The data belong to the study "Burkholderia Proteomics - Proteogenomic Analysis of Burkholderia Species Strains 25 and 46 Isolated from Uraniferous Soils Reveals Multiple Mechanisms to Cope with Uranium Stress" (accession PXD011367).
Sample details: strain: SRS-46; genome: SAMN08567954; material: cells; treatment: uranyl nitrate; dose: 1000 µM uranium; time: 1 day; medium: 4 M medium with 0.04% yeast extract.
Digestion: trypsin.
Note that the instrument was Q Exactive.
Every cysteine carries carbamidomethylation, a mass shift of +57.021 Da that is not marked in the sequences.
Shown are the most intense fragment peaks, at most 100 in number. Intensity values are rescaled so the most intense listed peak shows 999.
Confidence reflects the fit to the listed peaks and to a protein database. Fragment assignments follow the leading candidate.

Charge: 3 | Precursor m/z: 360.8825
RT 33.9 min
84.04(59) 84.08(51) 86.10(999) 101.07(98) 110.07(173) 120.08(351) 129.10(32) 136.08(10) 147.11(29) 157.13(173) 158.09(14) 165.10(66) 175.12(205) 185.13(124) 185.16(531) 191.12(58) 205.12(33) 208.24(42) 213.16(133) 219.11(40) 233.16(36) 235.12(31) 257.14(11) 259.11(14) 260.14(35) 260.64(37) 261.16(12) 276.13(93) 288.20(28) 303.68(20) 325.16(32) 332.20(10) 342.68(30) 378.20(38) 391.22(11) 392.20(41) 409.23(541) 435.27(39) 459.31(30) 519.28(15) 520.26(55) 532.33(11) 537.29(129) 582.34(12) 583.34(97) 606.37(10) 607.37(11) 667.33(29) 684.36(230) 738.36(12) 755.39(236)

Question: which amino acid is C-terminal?
Arginine, written R.

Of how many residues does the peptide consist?
It contains 9 residues.

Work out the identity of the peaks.
y1 = 175.12, y3 = 409.23, y3++ = 205.12, y4 = 537.29, y5 = 684.36, y5++ = 342.68, y6 = 755.39, y6++ = 378.20, b2 = 213.16, y1-NH3 = 158.09, y3-H2O = 391.22, y3-NH3 = 392.20, y4-H2O = 519.28, y4-NH3 = 520.26, y4-NH3++ = 260.64, y5-NH3 = 667.33, y6-NH3 = 738.36, a2 = 185.16, internal LA-CO = 157.13, internal LA = 185.13, internal AF-CO = 191.12, internal AF = 219.11, internal PH = 235.12, internal FQ = 276.13, internal LAF = 332.20, imm(Q-NH3) = 84.04, imm(L/I) = 86.10, imm(Q) = 101.07, imm(H) = 110.07, imm(F) = 120.08

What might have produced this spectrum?
1) LVLAFQPHR - 0.99

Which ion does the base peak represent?
The peak at m/z 86.10 belongs to imm(L/I), i.e. the immonium ion of leucine or isoleucine.

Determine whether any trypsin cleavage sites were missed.
No missed sites.

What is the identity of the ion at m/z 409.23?
For m/z 409.23, the assignment is y3: the last 3 residues (PHR), charge 1+.

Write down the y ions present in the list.
y1, y3, y4, y5 and y6.